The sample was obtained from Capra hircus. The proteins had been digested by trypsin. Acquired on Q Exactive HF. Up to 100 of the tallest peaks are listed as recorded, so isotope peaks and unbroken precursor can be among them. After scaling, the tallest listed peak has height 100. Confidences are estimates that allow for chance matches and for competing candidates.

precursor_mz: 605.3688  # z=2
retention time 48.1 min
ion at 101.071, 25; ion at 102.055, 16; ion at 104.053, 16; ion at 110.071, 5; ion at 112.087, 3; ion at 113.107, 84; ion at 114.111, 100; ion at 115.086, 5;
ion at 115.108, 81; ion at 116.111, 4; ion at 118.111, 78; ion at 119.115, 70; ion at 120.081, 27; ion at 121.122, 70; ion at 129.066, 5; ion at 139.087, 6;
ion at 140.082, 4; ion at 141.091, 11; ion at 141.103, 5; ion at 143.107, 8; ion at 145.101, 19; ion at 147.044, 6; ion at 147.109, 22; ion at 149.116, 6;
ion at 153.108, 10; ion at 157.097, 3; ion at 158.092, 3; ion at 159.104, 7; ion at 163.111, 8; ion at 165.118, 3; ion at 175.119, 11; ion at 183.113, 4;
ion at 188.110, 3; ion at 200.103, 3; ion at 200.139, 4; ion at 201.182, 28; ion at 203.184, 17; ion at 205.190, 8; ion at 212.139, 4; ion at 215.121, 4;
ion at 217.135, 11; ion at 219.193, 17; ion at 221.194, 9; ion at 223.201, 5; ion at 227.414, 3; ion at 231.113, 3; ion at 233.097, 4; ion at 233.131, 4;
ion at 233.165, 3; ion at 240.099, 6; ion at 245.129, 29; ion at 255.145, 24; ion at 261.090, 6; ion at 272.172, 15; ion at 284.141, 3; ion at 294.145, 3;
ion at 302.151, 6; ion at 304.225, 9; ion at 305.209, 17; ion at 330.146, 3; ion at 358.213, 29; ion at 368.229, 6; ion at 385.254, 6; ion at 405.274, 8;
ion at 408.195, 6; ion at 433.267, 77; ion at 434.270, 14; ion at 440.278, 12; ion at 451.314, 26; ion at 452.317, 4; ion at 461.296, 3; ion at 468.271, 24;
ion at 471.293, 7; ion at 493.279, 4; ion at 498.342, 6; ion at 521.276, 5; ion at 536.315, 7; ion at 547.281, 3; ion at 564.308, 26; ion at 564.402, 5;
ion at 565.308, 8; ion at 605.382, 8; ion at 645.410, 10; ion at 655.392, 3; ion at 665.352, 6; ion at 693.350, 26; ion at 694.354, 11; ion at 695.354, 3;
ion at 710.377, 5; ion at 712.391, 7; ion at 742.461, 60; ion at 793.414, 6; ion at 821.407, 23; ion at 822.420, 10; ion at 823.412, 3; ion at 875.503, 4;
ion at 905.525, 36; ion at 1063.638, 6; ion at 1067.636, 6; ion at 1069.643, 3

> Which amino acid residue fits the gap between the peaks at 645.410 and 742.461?
The gap amounts to 97.051; the matching residue is proline (P) at residue mass 97.053.

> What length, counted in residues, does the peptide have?
7 amino acid residues.

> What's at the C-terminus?
Arginine (R).

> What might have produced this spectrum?
[iTRAQ8plex]-YPFILPR (confidence 99%)

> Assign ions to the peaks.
{"112.087": "Imm-R-17", "113.107": "tag reporter", "114.111": "tag reporter", "115.108": "tag reporter", "116.111": "tag reporter", "118.111": "tag reporter", "119.115": "tag reporter", "121.122": "tag reporter", "158.092": "y1-17", "175.119": "y1", "255.145": "y2-17", "272.172": "y2", "368.229": "y3-17", "385.254": "y3", "440.278": "a1", "468.271": "b1", "498.342": "y4", "645.410": "y5", "712.391": "b3", "742.461": "y6"}

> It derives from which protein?
Malignant T-cell-amplified sequence (A0A452FJI5), residues 89 to 95; the same sequence is also encoded elsewhere (other genes: 1).

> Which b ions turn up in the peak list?
b1 and b3.

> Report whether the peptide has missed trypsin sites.
No missed sites.

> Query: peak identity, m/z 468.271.
For m/z 468.271, the assignment is b1: the first residue (Y), charge 1+.